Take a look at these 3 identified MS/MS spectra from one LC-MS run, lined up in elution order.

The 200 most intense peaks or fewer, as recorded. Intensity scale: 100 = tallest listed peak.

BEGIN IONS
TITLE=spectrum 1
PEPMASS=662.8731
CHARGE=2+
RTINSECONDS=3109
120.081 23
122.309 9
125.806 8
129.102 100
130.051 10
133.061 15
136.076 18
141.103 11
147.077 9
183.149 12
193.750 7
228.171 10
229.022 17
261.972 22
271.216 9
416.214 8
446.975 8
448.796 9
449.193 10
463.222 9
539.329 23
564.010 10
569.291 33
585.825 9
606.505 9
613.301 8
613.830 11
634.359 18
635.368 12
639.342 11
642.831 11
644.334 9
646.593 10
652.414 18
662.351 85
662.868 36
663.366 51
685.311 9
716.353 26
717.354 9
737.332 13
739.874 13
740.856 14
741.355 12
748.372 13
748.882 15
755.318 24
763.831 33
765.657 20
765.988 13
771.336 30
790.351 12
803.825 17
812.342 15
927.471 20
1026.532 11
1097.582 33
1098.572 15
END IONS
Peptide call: KVAVC(+57.02)DIPPRGL, strong, 90%
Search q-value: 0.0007
Peak identities: 539.33 (y5), 652.41 (y6), 927.47 (y8), 1026.53 (y9), 1097.58 (y10), 228.17 (b2), 271.22 (a3)

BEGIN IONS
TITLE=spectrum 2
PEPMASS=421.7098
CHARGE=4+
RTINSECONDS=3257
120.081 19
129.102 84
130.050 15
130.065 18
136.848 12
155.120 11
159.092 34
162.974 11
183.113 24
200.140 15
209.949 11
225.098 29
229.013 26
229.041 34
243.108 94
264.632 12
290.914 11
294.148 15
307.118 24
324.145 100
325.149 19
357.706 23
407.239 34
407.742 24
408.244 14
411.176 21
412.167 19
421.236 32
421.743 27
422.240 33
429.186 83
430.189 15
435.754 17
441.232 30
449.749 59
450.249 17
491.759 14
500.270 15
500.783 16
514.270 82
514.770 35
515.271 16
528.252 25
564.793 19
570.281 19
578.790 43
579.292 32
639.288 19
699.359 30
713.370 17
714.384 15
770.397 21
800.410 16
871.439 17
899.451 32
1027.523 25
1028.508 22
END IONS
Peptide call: KAEWRAVGEEVWHS, strong, 90%
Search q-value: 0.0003 | Protein's organism: Homo sapiens
Peak identities: 243.11 (y2), 429.19 (y3), 528.25 (y4), 264.63 (y4++), 200.14 (b2), 449.75 (b8++), 1027.52 (b9), 514.27 (b9++), 578.79 (b10++), 225.10 (y2-H2O), 411.18 (y3-H2O), 639.29 (y5-H2O), 183.11 (b2-NH3), 441.23 (b8-NH3++), 570.28 (b10-NH3++), 324.15 (internal WH), 159.09 (immonium W), 325.15 (internal WH M+1), 430.19 (y3 M+1), 450.25 (b8++ M+1), 514.77 (b9++ M+1), 515.27 (b9++ M+2), 579.29 (b10++ M+1)

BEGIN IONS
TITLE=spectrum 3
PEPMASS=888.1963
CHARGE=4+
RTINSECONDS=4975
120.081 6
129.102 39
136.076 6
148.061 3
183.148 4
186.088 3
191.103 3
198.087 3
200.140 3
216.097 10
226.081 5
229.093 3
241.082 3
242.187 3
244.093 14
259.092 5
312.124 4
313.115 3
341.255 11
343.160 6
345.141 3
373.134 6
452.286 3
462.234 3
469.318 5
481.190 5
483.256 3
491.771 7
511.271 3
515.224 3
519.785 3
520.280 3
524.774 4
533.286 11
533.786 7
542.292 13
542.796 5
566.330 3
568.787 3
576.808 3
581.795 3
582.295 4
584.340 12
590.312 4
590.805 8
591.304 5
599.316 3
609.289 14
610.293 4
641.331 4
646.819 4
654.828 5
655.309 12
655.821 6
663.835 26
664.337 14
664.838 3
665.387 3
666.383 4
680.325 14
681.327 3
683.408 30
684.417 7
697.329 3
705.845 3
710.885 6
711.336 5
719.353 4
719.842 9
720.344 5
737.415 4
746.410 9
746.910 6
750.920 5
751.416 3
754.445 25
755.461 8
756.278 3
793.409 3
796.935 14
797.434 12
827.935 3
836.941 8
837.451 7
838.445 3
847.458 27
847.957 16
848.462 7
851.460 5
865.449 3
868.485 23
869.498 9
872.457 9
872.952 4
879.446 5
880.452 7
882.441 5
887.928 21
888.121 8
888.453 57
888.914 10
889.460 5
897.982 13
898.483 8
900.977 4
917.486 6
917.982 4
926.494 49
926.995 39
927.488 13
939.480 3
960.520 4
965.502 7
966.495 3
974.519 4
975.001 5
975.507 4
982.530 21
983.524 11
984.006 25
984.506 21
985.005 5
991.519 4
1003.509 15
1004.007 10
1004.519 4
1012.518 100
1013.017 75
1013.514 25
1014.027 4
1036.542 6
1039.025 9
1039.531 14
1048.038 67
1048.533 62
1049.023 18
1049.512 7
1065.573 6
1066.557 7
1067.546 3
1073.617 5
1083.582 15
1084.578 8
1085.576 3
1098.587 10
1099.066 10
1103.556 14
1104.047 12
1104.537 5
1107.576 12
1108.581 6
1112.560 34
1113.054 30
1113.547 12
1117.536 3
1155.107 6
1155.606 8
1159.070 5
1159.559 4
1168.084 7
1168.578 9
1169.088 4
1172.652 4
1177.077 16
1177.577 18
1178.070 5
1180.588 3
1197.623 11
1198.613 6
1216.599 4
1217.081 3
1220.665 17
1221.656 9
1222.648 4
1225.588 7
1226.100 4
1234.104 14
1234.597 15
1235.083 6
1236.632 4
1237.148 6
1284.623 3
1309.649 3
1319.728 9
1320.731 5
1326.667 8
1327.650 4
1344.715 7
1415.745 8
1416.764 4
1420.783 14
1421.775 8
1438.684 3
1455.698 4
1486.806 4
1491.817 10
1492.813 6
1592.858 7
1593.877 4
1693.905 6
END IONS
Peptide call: KLVQDVANNTNEEAGDGTTTATVLARSIAKEGFE, very strong, 99%
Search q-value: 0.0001 | Protein's organism: Homo sapiens
Peak identities: 148.06 (y1), 481.19 (y4), 609.29 (y5), 680.33 (y6), 793.41 (y7), 880.45 (y8), 1036.54 (y9), 1107.58 (y10), 1220.67 (y11), 1319.73 (y12), 1420.78 (y13), 710.89 (y13++), 1491.82 (y14), 746.41 (y14++), 1592.86 (y15), 796.94 (y15++), 1693.91 (y16), 847.46 (y16++), 897.98 (y17++), 926.49 (y18++), 984.01 (y19++), 1012.52 (y20++), 1048.04 (y21++), 1112.56 (y22++), 1177.08 (y23++), 1234.10 (y24++), 1284.62 (y25++), 242.19 (b2), 341.26 (b3), 469.32 (b4), 584.34 (b5), 683.41 (b6), 754.45 (b7), 868.49 (b8), 982.53 (b9), 491.77 (b9++), 1083.58 (b10), 542.29 (b10++), 1197.62 (b11), 599.32 (b11++), 1326.67 (b12), 663.84 (b12++), 1455.70 (b13), 917.49 (y18-H2O++), 975.00 (y19-H2O++), 1003.51 (y20-H2O++), 1039.03 (y21-H2O++), 1039.53 (y21-NH3++), 1103.56 (y22-H2O++), 1168.08 (y23-H2O++), 1225.59 (y24-NH3++), 452.29 (b4-NH3), 566.33 (b5-H2O), 666.38 (b6-NH3), 737.42 (b7-NH3), 851.46 (b8-NH3), 965.50 (b9-NH3), 483.26 (b9-NH3++), 1065.57 (b10-H2O), 1066.56 (b10-NH3), 533.29 (b10-H2O++), 1180.59 (b11-NH3), 590.31 (b11-H2O++), 590.81 (b11-NH3++), 1309.65 (b12-NH3), 654.83 (b12-H2O++), 1438.68 (b13-NH3), 719.35 (b13-H2O++), 719.84 (b13-NH3++), 186.09 (internal AN), 198.09 (internal NT-H2O), 200.14 (internal AK), 216.10 (internal NT), 229.09 (internal NN), 241.08 (internal EE-H2O), 244.09 (internal QD), 259.09 (internal EE), 343.16 (internal VQD), 345.14 (internal TNE), 373.13 (internal NEE), 462.23 (internal KEGF), 120.08 (immonium F), 533.79 (b10-H2O++ M+1), 542.80 (b10++ M+1), 591.30 (b11-NH3++ M+1), 610.29 (y5 M+1), 664.34 (b12++ M+1), 664.84 (b12++ M+2), 681.33 (y6 M+1), 684.42 (b6 M+1), 720.34 (b13-NH3++ M+1), 746.91 (y14++ M+1), 797.43 (y15++ M+1), 847.96 (y16++ M+1), 848.46 (y16++ M+2), 898.48 (y17++ M+1), 917.98 (y18-H2O++ M+1), 927.00 (y18++ M+1), 975.51 (y19-H2O++ M+1), 984.51 (y19++ M+1), 985.01 (y19++ M+2), 1004.01 (y20-H2O++ M+1), 1013.02 (y20++ M+1), 1013.51 (y20++ M+2), 1048.53 (y21++ M+1), 1084.58 (b10 M+1), 1085.58 (b10 M+2), 1108.58 (y10 M+1), 1113.05 (y22++ M+1), 1113.55 (y22++ M+2), 1168.58 (y23-H2O++ M+1), 1169.09 (y23-H2O++ M+2), 1177.58 (y23++ M+1), 1178.07 (y23++ M+2), 1226.10 (y24-NH3++ M+1), 1234.60 (y24++ M+1), 1320.73 (y12 M+1), 1421.78 (y13 M+1), 1492.81 (y14 M+1)

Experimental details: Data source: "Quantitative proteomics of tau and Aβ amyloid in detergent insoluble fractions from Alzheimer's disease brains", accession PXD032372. Sample source (organism): Homo sapiens. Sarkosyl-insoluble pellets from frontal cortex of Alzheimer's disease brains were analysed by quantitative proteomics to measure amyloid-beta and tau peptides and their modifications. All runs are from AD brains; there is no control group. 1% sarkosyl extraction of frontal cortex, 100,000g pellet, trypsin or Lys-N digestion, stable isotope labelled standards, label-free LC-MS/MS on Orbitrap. The sample: material: frontal cortex; clinical group: Alzheimer's disease. Protease: Lys-N. For these measurements the instrument was Orbitrap Eclipse and fragmentation was done by HCD.